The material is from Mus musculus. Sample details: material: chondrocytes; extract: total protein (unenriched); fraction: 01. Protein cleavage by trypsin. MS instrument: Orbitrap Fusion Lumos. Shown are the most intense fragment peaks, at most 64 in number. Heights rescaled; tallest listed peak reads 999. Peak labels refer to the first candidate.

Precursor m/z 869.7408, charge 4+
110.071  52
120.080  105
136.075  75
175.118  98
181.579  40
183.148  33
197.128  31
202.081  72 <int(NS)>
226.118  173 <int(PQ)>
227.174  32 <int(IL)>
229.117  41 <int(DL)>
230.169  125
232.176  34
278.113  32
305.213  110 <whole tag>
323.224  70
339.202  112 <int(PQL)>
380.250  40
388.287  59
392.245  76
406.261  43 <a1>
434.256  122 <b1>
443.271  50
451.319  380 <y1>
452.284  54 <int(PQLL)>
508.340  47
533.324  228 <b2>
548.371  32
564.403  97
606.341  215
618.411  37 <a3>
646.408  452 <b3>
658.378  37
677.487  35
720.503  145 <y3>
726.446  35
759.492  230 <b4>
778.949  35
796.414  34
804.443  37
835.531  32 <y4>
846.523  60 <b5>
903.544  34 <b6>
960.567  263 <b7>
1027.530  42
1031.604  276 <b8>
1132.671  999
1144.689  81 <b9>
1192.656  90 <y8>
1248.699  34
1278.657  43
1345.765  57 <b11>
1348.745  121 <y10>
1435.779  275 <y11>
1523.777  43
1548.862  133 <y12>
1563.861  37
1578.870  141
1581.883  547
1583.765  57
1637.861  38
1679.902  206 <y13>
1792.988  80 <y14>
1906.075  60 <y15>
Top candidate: [TMTpro]-EVILSGGAINSPQLLMLSGVGNADDLRK[TMTpro]
Posterior probability: 0.99
Organism: Mus musculus | Neutral mass: 3474.934 Da | Order taken from the database: N10-S11, P12-Q13, G19-V20, G21-D24, L26-R27